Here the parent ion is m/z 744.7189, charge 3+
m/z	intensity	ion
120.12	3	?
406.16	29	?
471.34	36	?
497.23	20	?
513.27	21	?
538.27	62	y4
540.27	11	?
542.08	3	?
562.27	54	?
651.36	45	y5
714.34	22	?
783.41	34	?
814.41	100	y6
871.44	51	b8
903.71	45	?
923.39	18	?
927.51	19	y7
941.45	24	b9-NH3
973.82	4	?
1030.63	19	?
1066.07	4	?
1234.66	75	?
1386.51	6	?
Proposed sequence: FPVNDNLASLSFLYLYNNK (confidence 90%)
Elemental formula: C105H154N24O30
Calculated monoisotopic mass: 2231.1263 Da
Mass error: +3.8 ppm
Intensity explained: 43%
Precursor neutral mass: 2231.135 Da
Order taken from the database: F1-A8, S9-F12, Y16-K19

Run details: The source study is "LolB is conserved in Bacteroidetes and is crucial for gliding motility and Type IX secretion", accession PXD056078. Sample from Flavobacterium johnsoniae. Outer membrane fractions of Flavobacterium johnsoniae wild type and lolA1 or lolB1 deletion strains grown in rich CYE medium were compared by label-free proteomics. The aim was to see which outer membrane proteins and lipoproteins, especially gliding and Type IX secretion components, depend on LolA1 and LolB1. The digestion used trypsin. The mass spectrometer was timsTOF Pro.